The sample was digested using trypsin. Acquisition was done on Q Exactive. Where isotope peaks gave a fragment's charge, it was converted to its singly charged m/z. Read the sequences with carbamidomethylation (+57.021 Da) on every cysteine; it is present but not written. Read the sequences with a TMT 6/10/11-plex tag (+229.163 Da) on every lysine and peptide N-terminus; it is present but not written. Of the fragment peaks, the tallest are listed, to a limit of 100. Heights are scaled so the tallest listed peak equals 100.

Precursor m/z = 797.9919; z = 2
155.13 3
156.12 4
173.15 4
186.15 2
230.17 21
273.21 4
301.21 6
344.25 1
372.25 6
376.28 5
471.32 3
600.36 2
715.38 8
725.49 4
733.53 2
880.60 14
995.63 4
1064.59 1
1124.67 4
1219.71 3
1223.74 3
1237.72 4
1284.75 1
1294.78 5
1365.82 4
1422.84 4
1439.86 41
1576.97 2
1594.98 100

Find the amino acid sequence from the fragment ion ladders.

For the precursor at m/z 797.9919 in charge state 2+, the neutral mass is 1593.969 Da.

y ions in order from the C-terminus, measured from water plus a proton (19.018):
y1 376.28: +357.26 = K(+229.16)
y2 733.53: +357.25 = K(+229.16)
y3 880.60: +147.07 = F
y4 995.63: +115.03 = D
y5 1124.67: +129.04 = E
y6 1223.74: +99.07 = V
y7 1294.78: +71.04 = A
Last y -> MH+ (whole peptide): 300.20 = A with the terminal +229.16

Series: b; read from: N-terminus; start: a proton (1.007):
b1 301.21: +300.20 = A with the terminal +229.16
b2 372.25: +71.04 = A
b3 471.32: +99.07 = V
b4 600.36: +129.04 = E
b5 715.38: +115.02 = D
b7 1219.71: +504.33 = a gap that could be F + K(+229.16)
Between the last b ion and the whole peptide (MH+ - H2O): 357.26 = K(+229.16)

The peptide in the match is AAVEDFKK, at 1593.970 Da by calculation.

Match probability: 99%
Ions assigned: y1 at 376.28; y2 at 733.53; y3 at 880.60; y4 at 995.63; y5 at 1124.67; y6 at 1223.74; y7 at 1294.78; b1 at 301.21; b2 at 372.25; b3 at 471.32; b4 at 600.36; b5 at 715.38; b7 at 1219.71; a1 at 273.21; a2 at 344.25; parent at 1594.98; cleaved tag at 230.17